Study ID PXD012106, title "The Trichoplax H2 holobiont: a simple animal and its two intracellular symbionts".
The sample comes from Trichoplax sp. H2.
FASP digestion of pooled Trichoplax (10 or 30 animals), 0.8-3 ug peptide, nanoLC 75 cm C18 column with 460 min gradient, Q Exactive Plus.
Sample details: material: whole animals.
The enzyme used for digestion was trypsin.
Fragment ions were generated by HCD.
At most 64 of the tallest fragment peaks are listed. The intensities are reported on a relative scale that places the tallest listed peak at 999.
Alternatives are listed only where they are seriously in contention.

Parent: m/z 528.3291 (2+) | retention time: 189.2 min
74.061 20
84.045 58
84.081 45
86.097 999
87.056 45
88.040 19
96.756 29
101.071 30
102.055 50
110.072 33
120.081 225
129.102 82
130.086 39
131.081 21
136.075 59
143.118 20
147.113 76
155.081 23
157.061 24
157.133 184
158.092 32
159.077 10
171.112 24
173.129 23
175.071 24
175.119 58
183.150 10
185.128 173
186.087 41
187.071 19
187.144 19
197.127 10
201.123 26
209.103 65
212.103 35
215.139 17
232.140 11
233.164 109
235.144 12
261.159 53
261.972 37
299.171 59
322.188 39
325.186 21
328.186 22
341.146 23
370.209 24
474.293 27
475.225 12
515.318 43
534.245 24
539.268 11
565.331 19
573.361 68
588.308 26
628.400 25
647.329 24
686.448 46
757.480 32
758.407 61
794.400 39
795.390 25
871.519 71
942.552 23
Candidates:
1. IANAIVDIVK 0.99
PTMs: none | Elemental formula: C48H86N12O14 | Calculated mass: 1054.6386 Da | Error: +4.7 ppm | Share of listed intensity explained: 58% | Cleavages seen: 7 of 9 | Observed mass: 1054.644 Da | Residues whose order the peaks leave open: D7-V9
Labelled peaks: 147.113 y1, 474.293 y4, 573.361 y5, 686.448 y6, 757.480 y7, 871.519 y8, 942.552 y9, 185.128 b2, 299.171 b3, 370.209 b4, 129.102 y1-18, 130.086 y1-17, 565.331 b6-17, 157.133 a2, 158.092 int AN-28, 186.087 int AN, 328.186 int IVD, 84.081 immonium K-17, 86.097 immonium L/I, 87.056 immonium N, 88.040 immonium D